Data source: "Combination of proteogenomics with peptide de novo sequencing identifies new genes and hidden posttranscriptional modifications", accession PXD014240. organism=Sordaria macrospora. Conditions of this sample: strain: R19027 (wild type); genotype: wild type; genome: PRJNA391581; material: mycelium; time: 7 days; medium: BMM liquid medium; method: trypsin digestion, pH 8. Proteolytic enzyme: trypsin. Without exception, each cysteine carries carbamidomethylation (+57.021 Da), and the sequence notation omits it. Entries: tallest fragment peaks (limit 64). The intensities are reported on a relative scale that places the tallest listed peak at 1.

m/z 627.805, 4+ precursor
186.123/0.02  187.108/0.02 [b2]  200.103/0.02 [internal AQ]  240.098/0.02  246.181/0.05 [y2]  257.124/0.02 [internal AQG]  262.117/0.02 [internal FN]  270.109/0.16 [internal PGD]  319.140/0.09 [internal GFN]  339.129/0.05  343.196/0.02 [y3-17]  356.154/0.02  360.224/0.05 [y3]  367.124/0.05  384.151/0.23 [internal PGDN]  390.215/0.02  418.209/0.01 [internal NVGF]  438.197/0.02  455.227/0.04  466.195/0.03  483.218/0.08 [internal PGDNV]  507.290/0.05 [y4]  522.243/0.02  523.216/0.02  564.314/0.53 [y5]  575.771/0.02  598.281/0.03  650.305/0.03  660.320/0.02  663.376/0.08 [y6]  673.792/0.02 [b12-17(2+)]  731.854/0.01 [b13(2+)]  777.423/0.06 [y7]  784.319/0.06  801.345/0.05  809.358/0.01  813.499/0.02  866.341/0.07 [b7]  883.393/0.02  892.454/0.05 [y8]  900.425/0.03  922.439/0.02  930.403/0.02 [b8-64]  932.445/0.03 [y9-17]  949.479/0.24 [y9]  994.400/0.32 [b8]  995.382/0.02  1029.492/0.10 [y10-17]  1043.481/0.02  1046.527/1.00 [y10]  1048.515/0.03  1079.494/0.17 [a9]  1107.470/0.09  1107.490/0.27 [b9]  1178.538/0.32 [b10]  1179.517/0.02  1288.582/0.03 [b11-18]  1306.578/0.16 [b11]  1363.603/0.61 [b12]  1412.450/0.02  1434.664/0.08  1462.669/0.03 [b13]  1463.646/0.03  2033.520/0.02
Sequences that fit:
  SVEM[Oxidation]HHEQLAQGVPGDNVGFNVK 0.99
Matched intensity: 84% | Taxon: Sordaria macrospora | Measured neutral mass: 2507.191 Da | Residues the ladder does not order: S1-V2, E3-E7, V22-K23